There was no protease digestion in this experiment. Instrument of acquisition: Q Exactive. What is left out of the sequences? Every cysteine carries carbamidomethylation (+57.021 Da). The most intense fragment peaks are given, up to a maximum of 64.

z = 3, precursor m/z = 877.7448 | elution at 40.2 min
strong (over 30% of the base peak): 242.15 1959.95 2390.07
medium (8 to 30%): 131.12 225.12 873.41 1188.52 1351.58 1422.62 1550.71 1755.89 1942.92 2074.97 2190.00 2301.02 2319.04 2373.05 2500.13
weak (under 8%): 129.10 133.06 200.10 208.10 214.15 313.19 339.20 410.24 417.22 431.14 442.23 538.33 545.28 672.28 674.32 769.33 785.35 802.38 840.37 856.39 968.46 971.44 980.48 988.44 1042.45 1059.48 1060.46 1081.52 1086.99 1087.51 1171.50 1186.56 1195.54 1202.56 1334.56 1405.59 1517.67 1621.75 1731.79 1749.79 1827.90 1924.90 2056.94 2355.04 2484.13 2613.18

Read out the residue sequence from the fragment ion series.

Charge 3+ and m/z 877.7448 put the neutral mass of the precursor at 2630.213 Da.

y ions in order from the C-terminus, measured from water plus a proton (19.018):
y1 133.06: +114.04 = N
y ion 417.22: +284.16 = a gap (could be Q + R, in either order)
y ion 545.28: +128.06 = Q
y ion 674.32: +129.04 = E
y ion 802.38: +128.06 = Q
y ion 873.41: +71.03 = A
y ion 988.44: +115.03 = D
y ion 1059.48: +71.04 = A
y ion 1188.52: +129.04 = E
y ion 1351.58: +163.06 = Y
y ion 1422.62: +71.04 = A
y ion 1550.71: +128.09 = K
y ion 1621.75: +71.04 = A
y ion 1749.79: +128.04 = Q
y ion 2074.97: +325.18 = residues not identified by this step
y ion 2190.00: +115.03 = D
y ion 2319.04: +129.04 = E
y ion 2390.07: +71.03 = A
Final y -> MH+: 241.15 = a gap (could be L/I + Q, in either order)

b ions: N-terminus first, starting mass one proton (1.007):
b2 242.15: +241.14 = a gap (could be L/I + Q, in either order)
b3 313.19: +71.04 = A
b4 442.23: +129.04 = E
b6 672.28: +230.05 = tentatively D + D
b7 769.33: +97.05 = P
b ion 1081.52: +312.19 = tentatively R + R

Given the precursor mass, the b ion at 672.28 and the y ion at 2074.97 break bonds that are 115.02 apart: D
Given the precursor mass, the b ion at 769.33 and the y ion at 1749.79 break bonds that are 113.11 apart: L/I

Combined: <241.14>AEDDPLQAKAYEADAQEQ<284.16>N. These steps give only the mass of each gap. I and L are not distinguished.

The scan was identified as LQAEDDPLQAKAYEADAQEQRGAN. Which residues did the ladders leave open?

LQ weighs 241.143, for the gap of 241.14.
RGA weighs 284.160, for the gap of 284.16.
The peptide's calculated mass is 2630.221 Da.

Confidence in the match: almost certain, 99%
Explained peaks: y1 = 133.06, int(QA) = 200.10, a2 = 214.15, b2-NH3 = 225.12, b2 = 242.15, b3 = 313.19, int(PLQ) = 339.20, int(PLQA) = 410.24, y4 = 417.22, int(AEDD) = 431.14, b4 = 442.23, int(PLQAK) = 538.33, y5 = 545.28, b6 = 672.28, y6 = 674.32, b7 = 769.33, y7-NH3 = 785.35, y7 = 802.38, y8-NH3 = 856.39, y8 = 873.41, y18²⁺ = 980.48, y9 = 988.44, y10-NH3 = 1042.45, y10 = 1059.48, b10 = 1081.52, y20-NH3²⁺ = 1086.99, y11-NH3 = 1171.50, y11 = 1188.52, y22²⁺ = 1195.54, y12-NH3 = 1334.56, y12 = 1351.58, y13-NH3 = 1405.59, y13 = 1422.62, y14 = 1550.71, y15 = 1621.75, y16-H2O = 1731.79, y16 = 1749.79, y18-NH3 = 1942.92, y18 = 1959.95, y19-H2O = 2056.94, y19 = 2074.97, y20 = 2190.00, y21-H2O = 2301.02, y21 = 2319.04, y22-NH3 = 2373.05, y22 = 2390.07, y23-H2O = 2500.13